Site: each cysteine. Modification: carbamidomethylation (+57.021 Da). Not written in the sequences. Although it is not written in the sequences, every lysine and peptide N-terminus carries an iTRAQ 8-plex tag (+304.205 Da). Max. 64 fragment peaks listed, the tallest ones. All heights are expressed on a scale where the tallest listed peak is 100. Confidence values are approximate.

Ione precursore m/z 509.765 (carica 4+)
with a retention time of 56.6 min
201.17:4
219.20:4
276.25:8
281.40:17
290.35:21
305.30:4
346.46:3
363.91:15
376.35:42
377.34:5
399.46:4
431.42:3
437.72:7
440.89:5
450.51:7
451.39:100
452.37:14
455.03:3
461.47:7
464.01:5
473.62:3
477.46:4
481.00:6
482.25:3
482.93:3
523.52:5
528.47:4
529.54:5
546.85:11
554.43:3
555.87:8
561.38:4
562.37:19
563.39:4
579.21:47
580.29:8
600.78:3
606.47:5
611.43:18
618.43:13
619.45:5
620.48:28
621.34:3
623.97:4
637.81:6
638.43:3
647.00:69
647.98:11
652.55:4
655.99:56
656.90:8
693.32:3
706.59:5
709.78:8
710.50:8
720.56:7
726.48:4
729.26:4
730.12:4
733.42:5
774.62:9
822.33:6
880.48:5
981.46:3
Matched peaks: y1 at 451.39 | y2(2+) at 290.35 | y3 at 726.48 | y3(2+) at 363.91 | y6(2+) at 528.47 | y8(2+) at 652.55 | y10(2+) at 774.62 | b1 at 376.35 | b3 at 618.43 | b4 at 733.42 | b5 at 880.48 | b6 at 981.46 | b8(2+) at 620.48 | b9(2+) at 655.99 | y2-NH3 at 562.37 | b7-H2O(2+) at 546.85 | b8-H2O(2+) at 611.43 | b9-H2O(2+) at 647.00 | a2 at 461.47 | y7(2+) or y2 at 579.21 | b1 isotope at 377.34 | y1 isotope at 452.37 | y2-NH3 isotope at 563.39 | b3 isotope at 619.45
Candidate sequences:
1. AIEDM[Oxidation]TEEAFQK - 99%
Modified residues: oxidation on M5 | Chemical formula: C74[13C]14H142N20[15N]2O30S | Theoretical neutral mass: 2035.0393 Da | Bonds covered: 10 of 11 | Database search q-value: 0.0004 | Protein match: Insulin-degrading enzyme (Ide, P35559) | Measured neutral mass: 2035.031 Da | Stretches of unproven order: none

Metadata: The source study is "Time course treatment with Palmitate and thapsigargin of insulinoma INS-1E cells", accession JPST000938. The sample analysed here came from Rattus rattus. Sample details: material: INS-1E insulinoma cells; strain: INS-1E. The proteins had been digested by trypsin. Setup: LTQ Orbitrap Velos, CID. Fragment tolerance: 0.5 m/z.